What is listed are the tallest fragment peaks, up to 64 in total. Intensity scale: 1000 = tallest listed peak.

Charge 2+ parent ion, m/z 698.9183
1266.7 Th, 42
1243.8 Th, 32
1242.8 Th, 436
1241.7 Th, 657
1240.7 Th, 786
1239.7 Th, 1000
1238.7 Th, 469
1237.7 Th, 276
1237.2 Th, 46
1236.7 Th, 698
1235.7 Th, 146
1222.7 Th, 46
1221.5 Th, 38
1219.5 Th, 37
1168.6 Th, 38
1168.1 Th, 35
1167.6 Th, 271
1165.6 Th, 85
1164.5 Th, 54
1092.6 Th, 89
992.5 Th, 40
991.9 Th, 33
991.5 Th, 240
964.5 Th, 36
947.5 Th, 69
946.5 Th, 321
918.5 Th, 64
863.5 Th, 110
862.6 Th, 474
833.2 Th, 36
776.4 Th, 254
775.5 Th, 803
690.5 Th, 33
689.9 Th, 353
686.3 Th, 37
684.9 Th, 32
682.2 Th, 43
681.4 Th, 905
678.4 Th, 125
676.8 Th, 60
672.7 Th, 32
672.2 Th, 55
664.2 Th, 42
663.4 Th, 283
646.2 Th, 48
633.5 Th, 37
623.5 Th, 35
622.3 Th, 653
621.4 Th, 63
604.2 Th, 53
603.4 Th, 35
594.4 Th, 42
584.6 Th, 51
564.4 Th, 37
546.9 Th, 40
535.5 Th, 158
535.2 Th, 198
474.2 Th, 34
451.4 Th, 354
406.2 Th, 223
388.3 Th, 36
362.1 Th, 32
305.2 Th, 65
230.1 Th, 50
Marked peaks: 388.3 [y5^2], 406.2 [b1], 451.4 [y1], 535.2 [b2], 564.4 [y2], 594.4 [a3], 603.4 [y3-18], 604.2 [b3-18], 621.4 [y3], 622.3 [b3], 623.5 [b3 M+1], 678.4 [y4], 689.9 [prec-18^2], 775.5 [y5], 862.6 [y6], 863.5 [y6 M+1], 918.5 [a7], 946.5 [b7], 947.5 [b7 M+1], 991.5 [y7]
Candidate: [+304.2071]-TESPGGLK[+304.2071] (near certain, 99%)
Modified residues: a TMTpro tag on the N-terminus and a TMTpro tag on K8; Mass error: +0.1 ppm; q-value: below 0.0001; Protein match: Cytochrome bc1 complex cytochrome c subunit (KY5_2135c, A0A291Q6P0); Location: 224-231

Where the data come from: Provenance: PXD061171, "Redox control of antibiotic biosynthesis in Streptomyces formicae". Source organism: Streptomyces formicae. Experimental condition: material: whole-cell biomass; medium: SFM agar; time: 5 days growth. Digestion: trypsin. Measured on Orbitrap Eclipse (CID). Fragment m/z values are accurate only to about 0.5.